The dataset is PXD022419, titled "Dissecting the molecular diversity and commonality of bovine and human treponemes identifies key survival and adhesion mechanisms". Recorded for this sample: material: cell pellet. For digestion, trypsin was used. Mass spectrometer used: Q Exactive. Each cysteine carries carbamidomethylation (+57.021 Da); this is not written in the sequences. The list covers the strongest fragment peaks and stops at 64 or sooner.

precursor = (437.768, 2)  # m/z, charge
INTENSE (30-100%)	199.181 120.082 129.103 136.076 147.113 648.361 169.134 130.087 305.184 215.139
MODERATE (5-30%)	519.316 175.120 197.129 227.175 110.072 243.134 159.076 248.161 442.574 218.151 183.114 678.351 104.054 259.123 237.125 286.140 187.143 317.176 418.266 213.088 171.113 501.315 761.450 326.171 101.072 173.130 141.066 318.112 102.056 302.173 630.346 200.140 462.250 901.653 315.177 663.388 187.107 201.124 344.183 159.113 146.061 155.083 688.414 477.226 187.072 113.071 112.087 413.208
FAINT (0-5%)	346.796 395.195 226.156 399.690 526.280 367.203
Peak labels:
147.113 y1 +K
218.151 y2 +A
305.184 y3 +S
418.266 y4 +L
519.316 y5 +T
648.361 y6 +E
761.450 y7 +L
227.175 b2 +LL
129.103 y1-H2O
130.087 y1-NH3
200.140 y2-H2O
201.124 y2-NH3
630.346 y6-H2O
199.181 a2
302.173 internal-TLS
326.171 internal-LET-H2O
344.183 internal-LET
102.056 immonium E
Possible identities:
1) LLETLSAK, probability 0.99
Molecular formula: C39H71N9O13
Monoisotopic mass: 873.5171 Da
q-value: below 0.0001
Measured neutral mass: 873.521 Da
Residues whose order the peaks leave open: none